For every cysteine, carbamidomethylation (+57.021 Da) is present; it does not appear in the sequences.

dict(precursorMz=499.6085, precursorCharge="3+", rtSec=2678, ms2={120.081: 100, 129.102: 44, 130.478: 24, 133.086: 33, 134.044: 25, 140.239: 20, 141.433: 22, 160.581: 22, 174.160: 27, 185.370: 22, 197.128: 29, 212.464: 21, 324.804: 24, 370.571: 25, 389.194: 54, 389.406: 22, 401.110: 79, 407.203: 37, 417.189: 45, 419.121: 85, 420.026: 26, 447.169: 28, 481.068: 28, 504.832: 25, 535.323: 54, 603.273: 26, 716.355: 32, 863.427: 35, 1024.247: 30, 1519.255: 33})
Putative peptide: VPPLGAVFLRPSQ(deam)D
Chance of being right: 0.95
Modified residues: deamidation on Q13
Theoretical neutral mass: 1495.8035 Da
Mass error: +0.1 ppm
Matched intensity: 31%
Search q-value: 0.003
Order not fixed by the main ion series: V1-P2, P3-A6, P11-Q13
Interpreted peaks:
  120.081 immonium F
  134.044 y1
  197.128 b2
  447.169 y4
  535.323 b6
  603.273 y5
  716.355 y6
  863.427 y7

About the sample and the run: Proteins were proteolysed with trypsin.